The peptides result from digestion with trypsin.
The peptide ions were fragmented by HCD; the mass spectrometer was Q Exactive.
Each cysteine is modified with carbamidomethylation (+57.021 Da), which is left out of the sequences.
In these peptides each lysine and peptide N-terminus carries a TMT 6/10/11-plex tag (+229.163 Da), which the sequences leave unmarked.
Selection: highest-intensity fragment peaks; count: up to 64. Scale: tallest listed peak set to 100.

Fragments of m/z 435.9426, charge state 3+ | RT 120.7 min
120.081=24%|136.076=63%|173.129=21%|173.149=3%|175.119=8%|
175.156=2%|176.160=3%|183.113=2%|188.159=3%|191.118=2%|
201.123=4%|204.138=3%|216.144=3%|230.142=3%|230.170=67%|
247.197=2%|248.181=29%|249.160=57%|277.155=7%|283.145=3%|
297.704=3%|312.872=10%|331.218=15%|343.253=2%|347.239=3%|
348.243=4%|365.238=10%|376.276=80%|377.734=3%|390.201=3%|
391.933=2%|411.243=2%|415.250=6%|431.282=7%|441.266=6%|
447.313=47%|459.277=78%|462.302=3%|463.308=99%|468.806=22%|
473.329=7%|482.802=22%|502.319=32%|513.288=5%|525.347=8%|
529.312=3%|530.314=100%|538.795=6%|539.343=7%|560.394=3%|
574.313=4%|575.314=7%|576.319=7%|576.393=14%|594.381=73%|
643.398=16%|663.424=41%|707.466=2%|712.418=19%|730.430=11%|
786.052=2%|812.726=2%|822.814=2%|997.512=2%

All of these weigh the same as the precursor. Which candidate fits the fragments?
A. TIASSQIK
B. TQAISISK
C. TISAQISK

Best fit: B
Matched b and y ion counts: 2 for A, 9 for B and 5 for C.

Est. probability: 99%
Peak annotations:
| m/z | ion |
|---|---|
| 376.276 | y1 +K |
| 463.308 | y2 +S |
| 576.393 | y3 +I |
| 663.424 | y4 +S |
| 331.218 | b1 +T |
| 459.277 | b2 +Q |
| 530.314 | b3 +A |
| 643.398 | b4 +I |
| 730.430 | b5 +S |
| 441.266 | b2-18 |
| 513.288 | b3-17 |
| 712.418 | b5-18 |
| 431.282 | a2 |
| 502.319 | a3 |
| 173.129 | internal-IS-28 |
| 183.113 | internal-IS-18 |
| 201.123 | internal-IS |
| 230.170 | intact tag |